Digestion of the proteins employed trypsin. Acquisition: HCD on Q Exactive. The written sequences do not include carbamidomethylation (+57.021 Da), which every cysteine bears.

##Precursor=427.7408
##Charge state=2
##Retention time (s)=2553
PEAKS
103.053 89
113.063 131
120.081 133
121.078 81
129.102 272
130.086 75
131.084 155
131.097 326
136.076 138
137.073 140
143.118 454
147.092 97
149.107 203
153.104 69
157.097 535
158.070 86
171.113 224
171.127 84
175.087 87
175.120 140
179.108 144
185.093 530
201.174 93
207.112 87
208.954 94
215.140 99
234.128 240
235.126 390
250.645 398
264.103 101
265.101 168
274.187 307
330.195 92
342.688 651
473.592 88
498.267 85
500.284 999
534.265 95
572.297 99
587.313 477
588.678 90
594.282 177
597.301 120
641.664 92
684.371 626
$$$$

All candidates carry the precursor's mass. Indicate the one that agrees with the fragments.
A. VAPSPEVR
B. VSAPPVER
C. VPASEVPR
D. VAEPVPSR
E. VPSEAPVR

A, i.e. VAPSPEVR. Match counts for b and y ions: 8 for A, 3 for B, 4 for C, 4 for D and 2 for E.

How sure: confident, 98%
Fragment assignments: a2 at 143.118, b2-H2O at 153.104, int. PS-CO at 157.097, b2 at 171.113, y1 at 175.120, int. PS at 185.093, y4²⁺ at 250.645, y2 at 274.187, y6²⁺ at 342.688, y4 at 500.284, y5 at 587.313, y6 at 684.371